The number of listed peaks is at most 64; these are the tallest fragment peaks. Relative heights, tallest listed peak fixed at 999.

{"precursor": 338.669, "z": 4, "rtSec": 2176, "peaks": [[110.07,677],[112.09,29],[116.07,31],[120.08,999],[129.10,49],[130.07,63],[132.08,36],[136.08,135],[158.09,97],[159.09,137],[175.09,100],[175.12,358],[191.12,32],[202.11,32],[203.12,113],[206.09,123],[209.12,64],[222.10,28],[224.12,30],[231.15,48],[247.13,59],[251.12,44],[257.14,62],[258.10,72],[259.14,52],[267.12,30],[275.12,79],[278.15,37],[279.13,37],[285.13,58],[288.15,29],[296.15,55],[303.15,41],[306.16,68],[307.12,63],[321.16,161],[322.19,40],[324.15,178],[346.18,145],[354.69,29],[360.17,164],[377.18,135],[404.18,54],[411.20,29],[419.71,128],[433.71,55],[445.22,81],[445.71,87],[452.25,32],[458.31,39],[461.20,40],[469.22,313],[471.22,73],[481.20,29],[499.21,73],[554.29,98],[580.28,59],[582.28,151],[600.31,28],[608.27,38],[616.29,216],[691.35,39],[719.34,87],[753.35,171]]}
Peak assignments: 175.12 = y1 | 322.19 = y2 | 469.22 = y3 | 616.29 = y4 | 753.35 = y5 | 377.18 = y5++ | 445.71 = y6++ | 158.09 = y1-NH3 | 259.14 = b2-NH3 | 445.22 = b3-NH3 | 582.28 = b4-NH3 | 719.34 = b5-NH3 | 360.17 = b5-NH3++ | 433.71 = b6-NH3++ | 247.13 = internal-HH-CO | 257.14 = internal-HF-CO | 275.12 = internal-HH | 285.13 = internal-HF | 296.15 = internal-WH-CO | 324.15 = internal-WH | 461.20 = internal-WHH | 471.22 = internal-FWH | 608.27 = internal-FWHH | 110.07 = H immonium | 112.09 = R-NH3 immonium | 120.08 = F immonium | 159.09 = W immonium
Matches:
* KFWHHFM[+15.9949]FR, probability 0.99
Mods: oxidation on M7 | Calculated monoisotopic mass: 1350.6444 Da | Protein: Cerberus (CER1, O95813) | Neutral mass: 1350.647 Da | Order not fixed by the main ion series: K1-W3

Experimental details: Derived from Homo sapiens. Proteins were digested with trypsin. Ion dissociation was performed by HCD.